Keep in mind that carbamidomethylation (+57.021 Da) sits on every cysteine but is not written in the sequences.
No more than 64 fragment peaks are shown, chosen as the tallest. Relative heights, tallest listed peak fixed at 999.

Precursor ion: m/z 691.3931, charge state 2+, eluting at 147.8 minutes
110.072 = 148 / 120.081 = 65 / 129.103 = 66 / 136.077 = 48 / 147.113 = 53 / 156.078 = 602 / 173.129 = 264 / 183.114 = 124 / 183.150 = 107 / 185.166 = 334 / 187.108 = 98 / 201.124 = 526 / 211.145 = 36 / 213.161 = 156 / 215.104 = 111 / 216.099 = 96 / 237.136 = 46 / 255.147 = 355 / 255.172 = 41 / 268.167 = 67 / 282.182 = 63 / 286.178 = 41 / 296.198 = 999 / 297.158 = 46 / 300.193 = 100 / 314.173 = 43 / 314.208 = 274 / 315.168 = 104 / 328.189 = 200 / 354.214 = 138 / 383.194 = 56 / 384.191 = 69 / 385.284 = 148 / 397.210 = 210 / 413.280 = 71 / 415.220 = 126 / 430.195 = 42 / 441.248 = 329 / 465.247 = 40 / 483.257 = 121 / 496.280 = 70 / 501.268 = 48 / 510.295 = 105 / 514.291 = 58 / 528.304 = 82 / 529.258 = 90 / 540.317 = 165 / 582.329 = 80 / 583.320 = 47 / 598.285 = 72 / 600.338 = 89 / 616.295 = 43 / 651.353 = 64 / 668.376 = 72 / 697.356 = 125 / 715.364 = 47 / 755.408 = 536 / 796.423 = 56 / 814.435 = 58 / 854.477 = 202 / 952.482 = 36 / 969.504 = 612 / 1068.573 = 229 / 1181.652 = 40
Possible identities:
1) LSLVDVSQVSVVH, 0.99
Modified residues: none; Calculated monoisotopic mass: 1380.7613 Da; Explained intensity: 82%; Cleavages seen: 11 of 12; Source protein: SPRY domain-containing protein 4 (SPRYD4, Q8WW59); Taxon: Homo sapiens; Measured neutral mass: 1380.772 Da; Residues whose order the peaks leave open: L1-S2
Peak labels: imm(H) (110.072), y(1) (156.078), a(2) (173.129), b(2)-H2O (183.114), LV-CO internal (185.166), VS internal (187.108), b(2) (201.124), LV internal (213.161), VD internal (215.104), SQ internal (216.099), y(2)-H2O (237.136), y(2) (255.147), VSV-H2O internal (268.167), SLV-H2O internal (282.182), VSV internal (286.178), b(3)-H2O (296.198), VSQ-H2O internal (297.158), SLV internal (300.193), VDV internal (314.173), b(3) (314.208), VSQ internal (315.168), LVD internal (328.189), y(3) (354.214), a(4) (385.284), b(4) (413.280), SLVD internal (415.220), DVSQ internal (430.195), y(4) (441.248), b(5)-H2O (510.295), b(5) (528.304), y(5) (540.317), y(11)-H2O^2 (582.329), y(6)-NH3 (651.353), y(6) (668.376), y(7) (755.408), y(8) (854.477), y(9)-NH3 (952.482), y(9) (969.504), y(10) (1068.573), y(11) (1181.652)

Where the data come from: Sample origin: Homo sapiens. Recorded for this sample: method: Q Exactive, LC-MS/MS. Precursors were fragmented using HCD.